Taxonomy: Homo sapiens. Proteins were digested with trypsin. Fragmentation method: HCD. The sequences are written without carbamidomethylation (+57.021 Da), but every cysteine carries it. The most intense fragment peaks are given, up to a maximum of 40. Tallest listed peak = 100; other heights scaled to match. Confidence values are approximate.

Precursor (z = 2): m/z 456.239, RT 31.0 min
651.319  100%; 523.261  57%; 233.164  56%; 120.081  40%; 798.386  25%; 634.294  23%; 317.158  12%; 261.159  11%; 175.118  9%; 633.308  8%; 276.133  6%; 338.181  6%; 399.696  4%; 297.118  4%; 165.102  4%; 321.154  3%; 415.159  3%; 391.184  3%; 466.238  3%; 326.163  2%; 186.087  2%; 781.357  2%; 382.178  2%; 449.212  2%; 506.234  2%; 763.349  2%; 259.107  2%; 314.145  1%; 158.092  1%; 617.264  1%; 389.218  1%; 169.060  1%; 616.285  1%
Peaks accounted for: {"y1 +R": 175.118, "y2 +Y": 338.181, "y3 +Q": 466.238, "y4 +G": 523.261, "y5 +Q": 651.319, "y5++": 326.163, "y6 +F": 798.386, "y6++": 399.696, "b2 +LF": 261.159, "b3 +Q": 389.218, "y1-NH3": 158.092, "y2-NH3": 321.154, "y3-NH3": 449.212, "y4-NH3": 506.234, "y5-NH3": 634.294, "y6-NH3": 781.357, "y6-NH3++": 391.184, "a2": 233.164, "internal QG": 186.087, "internal FQ": 276.133, "internal QGQ": 314.145, "F immonium": 120.081}
Rank 1: LFQGQYR, secure, 99%
Modified residues: none
Molecular formula: C42H62N12O11
Cleavages seen: 6 of 6
Protein's organism: Homo sapiens
Neutral mass: 910.463 Da
Order not shown by the fragments: none